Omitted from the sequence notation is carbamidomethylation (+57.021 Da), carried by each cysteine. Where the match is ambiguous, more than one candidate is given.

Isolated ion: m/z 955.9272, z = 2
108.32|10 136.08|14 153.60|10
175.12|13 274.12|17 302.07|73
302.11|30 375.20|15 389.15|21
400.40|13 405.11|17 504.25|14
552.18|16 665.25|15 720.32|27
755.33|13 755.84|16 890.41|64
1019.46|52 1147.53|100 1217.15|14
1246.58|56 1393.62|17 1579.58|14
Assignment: ICDEFVQEGLSEEEAR
Conf.: 0.99
Chemical formula: C79H123N21O32S
Calculated mass: 1909.8364 Da
Error: +1.8 ppm
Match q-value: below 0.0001
From protein: Malolactic enzyme (BSQ49_01295, A0A3S6QM08)
Order taken from the database: I1-C2, E4-F5, G9-L10, S11-E13, E14-A15
What each peak is: 175.12 y1+; 274.12 b2+; 375.20 y3+; 389.15 b3+; 405.11 internal CDE; 552.18 internal CDEF; 665.25 b5+; 720.32 y6+; 890.41 y8+; 1019.46 y9+; 1147.53 y10+; 1246.58 y11+

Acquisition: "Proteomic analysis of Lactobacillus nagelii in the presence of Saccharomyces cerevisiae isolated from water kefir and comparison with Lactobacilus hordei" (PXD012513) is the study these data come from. Sample details: organism: Liquorilactobacillus hordei; strain: TMW 1.1822; material: whole culture cells; treatment: none (single culture); time: 10 hour; medium: water kefir medium. The protease here was trypsin. Spectra were recorded on Q Exactive HF using HCD fragmentation.